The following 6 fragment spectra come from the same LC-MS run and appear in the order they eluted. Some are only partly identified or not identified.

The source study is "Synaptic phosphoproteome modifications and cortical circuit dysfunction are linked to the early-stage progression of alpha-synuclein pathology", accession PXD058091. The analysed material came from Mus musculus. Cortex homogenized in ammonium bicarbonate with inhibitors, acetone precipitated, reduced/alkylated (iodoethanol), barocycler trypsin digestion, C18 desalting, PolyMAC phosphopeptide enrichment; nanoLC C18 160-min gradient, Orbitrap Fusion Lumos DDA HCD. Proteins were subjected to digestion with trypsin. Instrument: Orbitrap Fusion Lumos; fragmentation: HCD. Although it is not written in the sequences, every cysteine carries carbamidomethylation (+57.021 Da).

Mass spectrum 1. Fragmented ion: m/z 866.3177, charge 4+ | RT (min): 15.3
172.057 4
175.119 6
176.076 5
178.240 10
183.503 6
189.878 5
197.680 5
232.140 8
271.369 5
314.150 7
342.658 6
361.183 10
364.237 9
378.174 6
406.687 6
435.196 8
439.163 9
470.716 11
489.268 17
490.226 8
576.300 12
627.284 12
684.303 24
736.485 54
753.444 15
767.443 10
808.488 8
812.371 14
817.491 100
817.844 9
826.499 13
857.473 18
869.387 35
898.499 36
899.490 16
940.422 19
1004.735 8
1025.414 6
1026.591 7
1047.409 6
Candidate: LIHGEDS(ph)DSEGDDDGRGSSGCS(ph)EAGGAGHEEGR (outside chance); LIHGEDS(ph)DSEGDDDGRGSS(ph)GCSEAGGAGHEEGR (outside chance); LIHGEDS(ph)DSEGDDDGRGS(ph)SGCSEAGGAGHEEGR (outside chance); LIHGEDS(ph)DS(ph)EGDDDGRGSSGCSEAGGAGHEEGR (outside chance)
These differ only in where the modification sits.
Peak annotations for the leading candidate:
175.119,y1
232.140,y2
314.150,y5²⁺
342.658,y6²⁺
361.183,y3
364.237,b3
378.174,y7²⁺
406.687,y8²⁺
435.196,y9²⁺
470.716,y10²⁺
490.226,y4
627.284,y5
684.303,y6
812.371,y8
869.387,y9
940.422,y10

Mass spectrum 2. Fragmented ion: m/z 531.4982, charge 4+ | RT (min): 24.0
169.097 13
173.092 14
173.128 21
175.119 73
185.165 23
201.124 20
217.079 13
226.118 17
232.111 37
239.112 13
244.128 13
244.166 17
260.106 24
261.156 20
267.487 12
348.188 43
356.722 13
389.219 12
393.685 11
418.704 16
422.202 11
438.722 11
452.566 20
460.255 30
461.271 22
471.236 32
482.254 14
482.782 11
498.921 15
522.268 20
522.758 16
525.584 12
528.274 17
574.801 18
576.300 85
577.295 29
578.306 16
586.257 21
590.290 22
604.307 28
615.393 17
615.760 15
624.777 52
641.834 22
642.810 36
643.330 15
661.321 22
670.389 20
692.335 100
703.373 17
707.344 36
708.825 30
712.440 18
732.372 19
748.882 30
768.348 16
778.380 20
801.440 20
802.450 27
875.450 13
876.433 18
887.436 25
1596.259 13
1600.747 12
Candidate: HTHIDKPDCSGPAMDISNK (secure)
Modifications: only the fixed ones | Formula: C87H139N27O31S2 | Mass error: +3.1 ppm | Explained intensity: 26%
Peak annotations:
226.118,internal GPA
239.112,b2
244.128,y2-NH3
261.156,y2
348.188,y3
461.271,y4
576.300,y5
615.760,b11-H2O²⁺
624.777,b11²⁺
707.344,y6
708.825,b13²⁺
732.372,b6
778.380,y7

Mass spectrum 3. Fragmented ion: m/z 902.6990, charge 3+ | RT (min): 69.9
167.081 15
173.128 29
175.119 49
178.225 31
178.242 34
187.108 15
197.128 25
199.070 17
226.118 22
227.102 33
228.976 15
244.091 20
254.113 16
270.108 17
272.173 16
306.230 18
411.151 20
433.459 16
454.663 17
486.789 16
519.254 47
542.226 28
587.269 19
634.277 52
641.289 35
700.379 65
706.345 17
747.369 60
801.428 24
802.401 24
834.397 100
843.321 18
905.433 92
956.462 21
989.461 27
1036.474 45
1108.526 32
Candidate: TNS(ph)EQVDEDADVDTAMASLDEQSR (uncertain); T(ph)NSEQVDEDADVDTAMASLDEQSR (outside chance); TNSEQVDEDADVDT(ph)AMASLDEQSR (outside chance)
These differ only in where the modification sits.
Peak annotations for the leading candidate:
175.119,y1
199.070,b2-NH3
519.254,y4
542.226,b5-H3PO4
634.277,y5
641.289,b6-H3PO4
747.369,y6
834.397,y7
905.433,y8
1036.474,y9

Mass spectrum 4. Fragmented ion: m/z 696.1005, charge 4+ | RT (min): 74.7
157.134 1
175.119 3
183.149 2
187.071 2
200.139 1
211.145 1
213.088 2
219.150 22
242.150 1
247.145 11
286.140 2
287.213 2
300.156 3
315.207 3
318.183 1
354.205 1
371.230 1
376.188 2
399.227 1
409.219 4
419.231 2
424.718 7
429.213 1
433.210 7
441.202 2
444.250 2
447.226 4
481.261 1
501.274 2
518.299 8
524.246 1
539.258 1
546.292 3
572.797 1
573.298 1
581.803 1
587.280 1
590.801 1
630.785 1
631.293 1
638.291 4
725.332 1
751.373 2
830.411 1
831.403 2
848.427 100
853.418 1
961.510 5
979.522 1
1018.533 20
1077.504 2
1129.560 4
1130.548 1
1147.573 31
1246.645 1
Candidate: ALIQPSQCSPLVNISGPLDHSS(ph)PKR (uncertain); ALIQPSQCSPLVNISGPLDHS(ph)SPKR (outside chance)
These differ only in where the modification sits.
Peak annotations for the leading candidate:
157.134,a2
175.119,y1
581.803,y11-H3PO4²⁺
587.280,y10²⁺
630.785,y11²⁺
1018.533,y9-H3PO4
1077.504,y19-H2O²⁺
1129.560,y21-H3PO4²⁺

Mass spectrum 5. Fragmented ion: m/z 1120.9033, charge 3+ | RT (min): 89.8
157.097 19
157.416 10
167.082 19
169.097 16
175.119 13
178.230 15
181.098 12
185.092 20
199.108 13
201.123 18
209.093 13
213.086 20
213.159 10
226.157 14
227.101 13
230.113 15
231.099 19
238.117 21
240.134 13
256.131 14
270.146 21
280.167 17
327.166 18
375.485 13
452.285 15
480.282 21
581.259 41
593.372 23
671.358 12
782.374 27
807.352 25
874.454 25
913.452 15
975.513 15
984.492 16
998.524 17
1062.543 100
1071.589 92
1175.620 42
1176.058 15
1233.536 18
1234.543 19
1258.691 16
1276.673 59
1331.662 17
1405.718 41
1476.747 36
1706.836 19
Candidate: SLS(ph)PIIGKDVLTSTYGATAETLSTSTTTHVTK (favoured)
Peak annotations:
201.123,b2
230.113,internal GAT
270.146,b3-H3PO4
480.282,b5-H3PO4
593.372,b6-H3PO4
874.454,y8
975.513,y9
998.524,y29³⁺
1062.543,y10
1175.620,y11
1276.673,y12
1405.718,y13
1476.747,y14

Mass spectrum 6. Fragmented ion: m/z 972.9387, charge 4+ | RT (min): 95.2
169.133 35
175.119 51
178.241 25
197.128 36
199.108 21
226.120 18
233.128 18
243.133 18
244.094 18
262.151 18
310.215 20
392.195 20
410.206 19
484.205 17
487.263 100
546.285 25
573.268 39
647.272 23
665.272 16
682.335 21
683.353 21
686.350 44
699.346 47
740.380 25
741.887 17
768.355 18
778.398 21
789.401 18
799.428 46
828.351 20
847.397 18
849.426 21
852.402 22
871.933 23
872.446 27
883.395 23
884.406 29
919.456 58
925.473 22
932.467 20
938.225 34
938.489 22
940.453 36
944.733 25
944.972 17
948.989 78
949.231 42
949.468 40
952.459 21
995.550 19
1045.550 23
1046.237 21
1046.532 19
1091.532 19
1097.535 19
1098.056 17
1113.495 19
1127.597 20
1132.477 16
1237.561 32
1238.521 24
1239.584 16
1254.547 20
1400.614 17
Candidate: ESGLDYYPPSQYLLPVLEQDGAENTQDS(ph)PDGPASR (probable)
Modifications: phosphorylation on S28 | Formula: C165H247N42O65P | Mass error: +5.3 ppm | Explained intensity: 31%
Peak annotations:
175.119,y1
226.120,internal GPA
244.094,internal DGA
262.151,y2
310.215,internal LPV
410.206,internal PPSQ
484.205,b5-H2O
487.263,y5
573.268,internal PPSQY
647.272,b6-H2O
665.272,b6
686.350,internal PPSQYL
699.346,y7
768.355,y8-H3PO4
828.351,b7
883.395,y9-H3PO4
1237.561,b11
1400.614,b12